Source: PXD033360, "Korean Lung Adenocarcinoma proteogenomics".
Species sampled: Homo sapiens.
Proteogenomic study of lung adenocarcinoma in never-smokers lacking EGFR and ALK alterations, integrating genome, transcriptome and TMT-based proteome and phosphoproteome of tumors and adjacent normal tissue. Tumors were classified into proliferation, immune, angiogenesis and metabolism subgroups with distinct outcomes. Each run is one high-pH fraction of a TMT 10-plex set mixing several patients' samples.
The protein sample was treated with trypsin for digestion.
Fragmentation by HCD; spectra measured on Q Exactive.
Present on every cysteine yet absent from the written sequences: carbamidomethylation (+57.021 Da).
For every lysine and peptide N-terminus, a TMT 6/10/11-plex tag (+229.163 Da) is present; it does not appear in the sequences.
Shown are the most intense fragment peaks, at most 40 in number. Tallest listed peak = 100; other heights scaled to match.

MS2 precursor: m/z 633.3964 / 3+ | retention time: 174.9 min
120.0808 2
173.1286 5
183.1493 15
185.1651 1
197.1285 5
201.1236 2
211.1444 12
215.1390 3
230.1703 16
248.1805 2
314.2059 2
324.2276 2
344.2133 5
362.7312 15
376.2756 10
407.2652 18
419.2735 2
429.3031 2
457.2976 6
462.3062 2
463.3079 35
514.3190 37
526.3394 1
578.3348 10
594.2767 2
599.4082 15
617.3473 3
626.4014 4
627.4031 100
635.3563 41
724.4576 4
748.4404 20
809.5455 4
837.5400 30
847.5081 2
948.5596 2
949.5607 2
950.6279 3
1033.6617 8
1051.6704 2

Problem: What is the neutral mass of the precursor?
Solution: 1897.167 Da, calculated as (m/z − 1.00728) × 3.

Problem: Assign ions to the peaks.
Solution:
  376.2756 y1
  463.3079 y2
  578.3348 y3
  635.3563 y4
  748.4404 y5
  847.5081 y6
  948.5596 y7
  344.2133 b1
  457.2976 b2
  514.3190 b3
  627.4031 b4
  724.4576 b5
  837.5400 b6
  950.6279 b7
  1051.6704 b8
  617.3473 y4-H2O
  1033.6617 b8-H2O
  429.3031 a2
  599.4082 a4
  809.5455 a6
  173.1286 internal TV-CO
  183.1493 internal IP-CO
  197.1285 internal IT-H2O
  201.1236 internal TV
  211.1444 internal IP
  215.1390 internal IT
  314.2059 internal ITV
  324.2276 internal IPI
  230.1703 whole tag
  949.5607 y7 isotope

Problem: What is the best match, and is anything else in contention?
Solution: NLGIPIITVLGDSK (0.99)

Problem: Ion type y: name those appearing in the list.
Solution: y1, y2, y3, y4, y5, y6 and y7.